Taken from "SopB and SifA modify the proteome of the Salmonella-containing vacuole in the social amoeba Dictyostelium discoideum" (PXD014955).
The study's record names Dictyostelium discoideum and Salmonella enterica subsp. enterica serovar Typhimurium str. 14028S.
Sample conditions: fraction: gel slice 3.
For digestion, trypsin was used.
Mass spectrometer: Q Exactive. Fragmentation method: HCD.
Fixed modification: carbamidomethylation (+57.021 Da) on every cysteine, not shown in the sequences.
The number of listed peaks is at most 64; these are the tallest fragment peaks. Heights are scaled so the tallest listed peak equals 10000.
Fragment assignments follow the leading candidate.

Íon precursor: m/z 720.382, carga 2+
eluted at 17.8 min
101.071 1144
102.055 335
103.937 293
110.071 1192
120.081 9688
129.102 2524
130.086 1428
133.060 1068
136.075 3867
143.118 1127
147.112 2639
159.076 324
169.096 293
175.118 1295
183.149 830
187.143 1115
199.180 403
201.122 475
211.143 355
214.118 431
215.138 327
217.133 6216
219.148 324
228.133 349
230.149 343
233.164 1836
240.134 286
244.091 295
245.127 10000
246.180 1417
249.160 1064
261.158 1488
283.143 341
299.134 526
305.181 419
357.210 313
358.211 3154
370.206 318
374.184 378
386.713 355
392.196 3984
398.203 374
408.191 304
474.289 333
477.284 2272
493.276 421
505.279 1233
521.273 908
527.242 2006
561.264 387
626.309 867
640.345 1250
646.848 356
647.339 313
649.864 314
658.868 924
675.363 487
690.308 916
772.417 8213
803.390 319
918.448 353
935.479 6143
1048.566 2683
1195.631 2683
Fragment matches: 147.112 y1 +K, 246.180 y2 +V, 474.289 y4 +VE, 675.363 y6 +SN, 772.417 y7 +P, 386.713 y7++, 935.479 y8 +Y, 1048.566 y9 +I, 1195.631 y10 +F, 646.848 y11++ +P, 245.127 b2 +FP, 392.196 b3 +F, 505.279 b4 +I, 129.102 y1-H2O, 130.086 y1-NH3, 357.210 y3-H2O, 918.448 y8-NH3, 374.184 b3-H2O, 217.133 a2, 477.284 a4, 214.118 int. NV, 233.164 int. FI-CO, 261.158 int. FI, 299.134 int. PSN, 358.211 int. PFI, 398.203 int. PSNV, 521.273 int. PFIY, 527.242 int. PSNVE, 626.309 int. PSNVEV, 102.055 imm(E), 120.081 imm(F), 136.075 imm(Y)
Candidate: FPFIYPSNVEVK [near certain, 99%]
Chemical formula: C71H102N14O18 | Share of listed intensity explained: 81% | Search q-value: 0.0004 | Protein match: EGF-like domain-containing protein (DDB_G0270708, Q55CJ5) | Position in protein: 298-309 | Neutral mass: 1438.749 Da | Stretches of unproven order: S7-N8, V9-E10